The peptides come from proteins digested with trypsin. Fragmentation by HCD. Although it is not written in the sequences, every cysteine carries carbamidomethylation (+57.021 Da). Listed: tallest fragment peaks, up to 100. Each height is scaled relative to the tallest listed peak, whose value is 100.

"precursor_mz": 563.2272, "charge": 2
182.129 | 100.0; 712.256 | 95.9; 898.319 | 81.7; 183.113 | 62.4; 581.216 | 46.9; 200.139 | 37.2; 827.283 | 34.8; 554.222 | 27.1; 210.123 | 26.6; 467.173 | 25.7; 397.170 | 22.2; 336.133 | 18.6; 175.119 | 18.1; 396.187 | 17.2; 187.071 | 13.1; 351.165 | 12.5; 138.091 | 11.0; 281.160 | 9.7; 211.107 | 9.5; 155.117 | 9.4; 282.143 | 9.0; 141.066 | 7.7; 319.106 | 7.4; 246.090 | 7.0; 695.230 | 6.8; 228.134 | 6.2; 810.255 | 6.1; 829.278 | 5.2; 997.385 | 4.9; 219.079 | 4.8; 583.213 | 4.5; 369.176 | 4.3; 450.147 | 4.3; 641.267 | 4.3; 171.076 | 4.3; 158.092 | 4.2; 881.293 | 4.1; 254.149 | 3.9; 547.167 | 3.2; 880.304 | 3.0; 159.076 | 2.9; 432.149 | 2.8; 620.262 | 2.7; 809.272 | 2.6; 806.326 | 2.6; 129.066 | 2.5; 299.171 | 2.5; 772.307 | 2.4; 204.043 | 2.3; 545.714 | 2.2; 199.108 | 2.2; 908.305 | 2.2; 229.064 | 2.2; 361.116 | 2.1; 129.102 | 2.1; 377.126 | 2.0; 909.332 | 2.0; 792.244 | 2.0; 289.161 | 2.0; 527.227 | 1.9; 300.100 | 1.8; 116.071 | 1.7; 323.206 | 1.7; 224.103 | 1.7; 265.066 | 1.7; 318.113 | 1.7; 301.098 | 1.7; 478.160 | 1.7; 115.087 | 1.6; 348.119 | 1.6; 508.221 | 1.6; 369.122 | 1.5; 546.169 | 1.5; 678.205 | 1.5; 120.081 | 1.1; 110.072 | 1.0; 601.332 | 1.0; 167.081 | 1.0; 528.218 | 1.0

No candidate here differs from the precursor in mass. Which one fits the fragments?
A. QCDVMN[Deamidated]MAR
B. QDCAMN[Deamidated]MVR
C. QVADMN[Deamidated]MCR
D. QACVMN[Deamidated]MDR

Candidate C.

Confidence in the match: 0.99
Peak labels: 158.092 y1-NH3 | 159.076 internal AD-CO | 175.119 y1 | 187.071 internal AD | 200.139 a2 | 210.123 b2-H2O | 211.107 b2-NH3 | 228.134 b2 | 281.160 b3-H2O | 282.143 b3-NH3 | 299.171 b3 | 318.113 internal ADM | 348.119 y5-NH3^2+ | 396.187 b4-H2O | 397.170 b4-NH3 | 527.227 b5-H2O | 554.222 parent-H2O^2+ | 581.216 y4 | 695.230 y5-NH3 | 712.256 y5 | 809.272 y6-H2O | 810.255 y6-NH3 | 827.283 y6 | 880.304 y7-H2O | 881.293 y7-NH3 | 898.319 y7 | 997.385 y8